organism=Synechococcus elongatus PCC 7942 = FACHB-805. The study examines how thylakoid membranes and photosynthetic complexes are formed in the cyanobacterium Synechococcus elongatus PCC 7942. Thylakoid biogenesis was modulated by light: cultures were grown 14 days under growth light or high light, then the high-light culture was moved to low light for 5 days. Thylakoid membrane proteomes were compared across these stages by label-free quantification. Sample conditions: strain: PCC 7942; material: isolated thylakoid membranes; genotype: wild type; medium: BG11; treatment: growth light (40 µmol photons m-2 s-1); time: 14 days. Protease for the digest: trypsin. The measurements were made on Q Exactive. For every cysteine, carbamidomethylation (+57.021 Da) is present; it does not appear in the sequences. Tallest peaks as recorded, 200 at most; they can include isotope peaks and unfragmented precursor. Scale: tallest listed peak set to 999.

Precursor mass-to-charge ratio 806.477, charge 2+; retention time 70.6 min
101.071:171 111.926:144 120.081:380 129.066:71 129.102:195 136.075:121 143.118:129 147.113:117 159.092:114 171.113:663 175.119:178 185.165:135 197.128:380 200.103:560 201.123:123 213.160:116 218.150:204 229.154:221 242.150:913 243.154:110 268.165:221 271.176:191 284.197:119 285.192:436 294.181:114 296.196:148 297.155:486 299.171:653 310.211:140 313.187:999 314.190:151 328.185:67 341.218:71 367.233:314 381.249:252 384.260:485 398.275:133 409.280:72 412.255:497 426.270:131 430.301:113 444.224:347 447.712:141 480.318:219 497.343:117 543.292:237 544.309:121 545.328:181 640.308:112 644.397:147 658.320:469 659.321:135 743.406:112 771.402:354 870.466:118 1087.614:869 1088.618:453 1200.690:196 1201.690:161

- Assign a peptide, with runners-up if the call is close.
  LGAAVLPAQFVDLVAK
Assignment confidence: 99%

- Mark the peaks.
  immonium Q 101.071
immonium F 120.081
y1-H2O 129.102
a2 143.118
y1 147.113
b2 171.113
internal GAA 200.103
y2-NH3 201.123
y2 218.150
b3 242.150
b3 M+1 243.154
internal AVL 284.197
a4 285.192
internal PAQ 297.155
internal GAAV 299.171
internal VLP 310.211
b4 313.187
b4 M+1 314.190
internal VDL 328.185
internal AVLP 381.249
a5 384.260
b5 412.255
y4 430.301
internal PAQF 444.224
internal PAQFV 543.292
y10++ 544.309
y5 545.328
y6 644.397
internal PAQFVD 658.320
internal PAQFVD M+1 659.321
y10 1087.614
y10 M+1 1088.618
y11 1200.690
y11 M+1 1201.690

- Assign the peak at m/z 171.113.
  The peak at m/z 171.113 is assigned to b2, which represents the first 2 residues (LG), charge 1+.

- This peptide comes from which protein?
  ATPase (Synpcc7942_0622, Q31QL5), residues 65 to 80; the same sequence is also encoded elsewhere (other genes: 1).

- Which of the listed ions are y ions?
  y1, y2, y4, y5, y6, y10 and y11.